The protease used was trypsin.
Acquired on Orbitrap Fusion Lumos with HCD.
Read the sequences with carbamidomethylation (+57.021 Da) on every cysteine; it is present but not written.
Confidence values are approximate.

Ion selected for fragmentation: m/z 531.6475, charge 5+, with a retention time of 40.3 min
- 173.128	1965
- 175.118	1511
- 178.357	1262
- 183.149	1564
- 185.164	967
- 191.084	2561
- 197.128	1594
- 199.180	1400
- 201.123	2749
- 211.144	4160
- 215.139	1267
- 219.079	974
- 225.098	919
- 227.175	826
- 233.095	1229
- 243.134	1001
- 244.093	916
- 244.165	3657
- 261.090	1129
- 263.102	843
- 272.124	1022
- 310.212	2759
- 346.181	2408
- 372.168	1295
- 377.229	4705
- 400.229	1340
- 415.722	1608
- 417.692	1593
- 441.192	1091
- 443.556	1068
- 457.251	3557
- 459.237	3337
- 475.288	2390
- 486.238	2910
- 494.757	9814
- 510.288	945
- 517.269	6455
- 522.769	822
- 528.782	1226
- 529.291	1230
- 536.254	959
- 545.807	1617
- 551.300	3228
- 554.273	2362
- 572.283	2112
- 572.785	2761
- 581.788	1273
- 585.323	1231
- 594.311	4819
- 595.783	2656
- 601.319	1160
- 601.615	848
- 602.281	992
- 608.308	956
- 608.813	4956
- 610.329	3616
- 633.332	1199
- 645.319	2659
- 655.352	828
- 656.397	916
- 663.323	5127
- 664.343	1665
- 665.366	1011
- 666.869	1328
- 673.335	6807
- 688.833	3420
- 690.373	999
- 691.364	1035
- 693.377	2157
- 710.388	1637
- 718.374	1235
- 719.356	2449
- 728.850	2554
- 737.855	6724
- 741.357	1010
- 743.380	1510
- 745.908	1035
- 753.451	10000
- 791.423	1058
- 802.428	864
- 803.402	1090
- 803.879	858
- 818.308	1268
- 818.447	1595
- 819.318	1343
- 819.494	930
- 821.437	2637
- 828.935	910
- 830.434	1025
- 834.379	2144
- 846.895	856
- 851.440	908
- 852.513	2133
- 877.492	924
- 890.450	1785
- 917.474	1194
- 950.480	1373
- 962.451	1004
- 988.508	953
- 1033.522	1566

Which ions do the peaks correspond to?
y1+ = 175.118 | y3+ = 400.229 | y4+ = 457.251 | y5+ = 594.311 | y6+ = 693.377 | y7+ = 830.434 | y7++ = 415.722 | y8+ = 917.474 | y8++ = 459.237 | y9+ = 988.508 | y9++ = 494.757 | y10++ = 551.300 | y11++ = 608.813 | y12++ = 673.335 | y13++ = 737.855 | y15++ = 846.895 | b3+ = 372.168 | b5+ = 572.283 | b6+ = 719.356 | b7+ = 834.379 | b7++ = 417.692 | b8+ = 962.451 | y9-NH3++ = 486.238 | y13-H2O++ = 728.850 | b4-H2O+ = 441.192 | b5-H2O+ = 554.273

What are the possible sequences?
AYHSLFDQSMEEDIASHVHGPQR
Chance of being right: 0.99

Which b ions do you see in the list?
b3, b5, b6, b7 and b8.

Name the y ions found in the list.
y1, y3, y4, y5, y6, y7, y8, y9, y10, y11, y12, y13 and y15.